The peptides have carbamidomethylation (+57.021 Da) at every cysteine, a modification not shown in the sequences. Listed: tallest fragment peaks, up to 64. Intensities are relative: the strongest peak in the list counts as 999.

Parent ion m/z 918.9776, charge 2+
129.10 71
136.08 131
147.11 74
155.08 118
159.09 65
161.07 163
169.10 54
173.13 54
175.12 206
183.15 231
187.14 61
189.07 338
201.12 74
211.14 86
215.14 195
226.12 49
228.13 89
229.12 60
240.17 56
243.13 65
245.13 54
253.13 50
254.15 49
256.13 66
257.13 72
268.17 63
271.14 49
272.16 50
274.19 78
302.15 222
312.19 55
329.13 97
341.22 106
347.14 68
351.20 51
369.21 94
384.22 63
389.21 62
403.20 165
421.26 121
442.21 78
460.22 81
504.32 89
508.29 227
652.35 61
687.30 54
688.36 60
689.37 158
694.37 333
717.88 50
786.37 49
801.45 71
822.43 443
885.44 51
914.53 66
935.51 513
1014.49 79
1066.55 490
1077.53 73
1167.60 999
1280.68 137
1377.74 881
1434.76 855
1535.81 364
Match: GMLTGPITMLQWSFVR [99%]
Mods: none; Molecular formula: C84H133N21O21S2; Theoretical neutral mass: 1835.9426 Da; Share of listed intensity explained: 80%; Bonds covered: 14 of 15; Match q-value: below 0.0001; Species: Cupriavidus necator; Observed mass: 1835.941 Da; Order not fixed by the main ion series: G1-M2
Peak assignments:
- 1167.60: y9
- 1377.74: y11
- 1434.76: y12
- 935.51: y7
- 1066.55: y8
- 822.43: y6
- 1535.81: y13
- 189.07: b2
- 694.37: y5
- 183.15: int PI-CO
- 508.29: y4
- 302.15: b3
- 175.12: y1
- 215.14: int LT
- 403.20: b4
- 161.07: a2
- 689.37: y11(2+)
- 1280.68: y10
- 421.26: y3
- 155.08: int GP
- 369.21: int LTGP
- 211.14: int PI
- 460.22: b5
- 442.21: b5-H2O
- 274.19: y2
- 256.13: int TGP
- 159.09: imm(W)
- 268.17: int GPI
- 187.14: int LT-CO
- 652.35: b7-H2O
- 312.19: int PIT
- 272.16: int LTG
- 717.88: y12(2+)
- 254.15: int LTG-H2O

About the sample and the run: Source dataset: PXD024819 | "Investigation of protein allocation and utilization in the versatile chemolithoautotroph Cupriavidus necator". The sample is from Cupriavidus necator H16. Cleavage enzyme: trypsin. MS2 spectra: HCD, acquired on Q Exactive HF.